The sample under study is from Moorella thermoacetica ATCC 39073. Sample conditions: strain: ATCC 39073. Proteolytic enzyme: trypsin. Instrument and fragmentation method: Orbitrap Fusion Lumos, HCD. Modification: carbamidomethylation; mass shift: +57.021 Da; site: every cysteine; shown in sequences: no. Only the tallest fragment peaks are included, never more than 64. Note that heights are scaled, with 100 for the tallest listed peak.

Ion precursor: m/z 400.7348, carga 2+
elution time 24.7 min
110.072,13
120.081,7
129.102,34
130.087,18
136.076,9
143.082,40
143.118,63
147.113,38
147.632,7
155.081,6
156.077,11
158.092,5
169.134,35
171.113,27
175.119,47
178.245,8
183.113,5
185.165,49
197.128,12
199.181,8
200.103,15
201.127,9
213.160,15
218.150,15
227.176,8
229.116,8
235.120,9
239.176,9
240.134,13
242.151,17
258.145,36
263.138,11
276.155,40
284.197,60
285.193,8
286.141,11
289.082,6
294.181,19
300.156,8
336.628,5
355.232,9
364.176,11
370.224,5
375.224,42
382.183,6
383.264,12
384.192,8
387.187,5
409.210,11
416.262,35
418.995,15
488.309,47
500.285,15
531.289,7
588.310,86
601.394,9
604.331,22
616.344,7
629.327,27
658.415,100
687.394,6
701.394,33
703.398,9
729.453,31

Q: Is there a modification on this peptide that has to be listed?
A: No, none.

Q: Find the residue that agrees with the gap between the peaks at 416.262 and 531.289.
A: The peaks are 115.027 apart, matching aspartate (D) with residue mass 115.027.

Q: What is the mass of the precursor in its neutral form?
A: In daltons, 799.455, from (m/z − 1.00728) × 2.

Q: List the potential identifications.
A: VLGDLQR
Certainty: almost certain, 98%

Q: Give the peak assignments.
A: [(175.119, "y1+"), (416.262, "y3+"), (531.289, "y4+"), (588.310, "y5+"), (701.394, "y6+"), (213.160, "b2+"), (158.092, "y1-NH3+"), (185.165, "a2+"), (286.141, "int(LGD)")]
Likely also present: AAGLLVEK/2 at m/z 400.75, with b2+ 143.082, y1+ 147.113, b3+ 200.103, y2+ 276.155, y3+ 375.224, y4+ 488.309, y5+ 601.394, y6+ 658.415, y7+ 729.453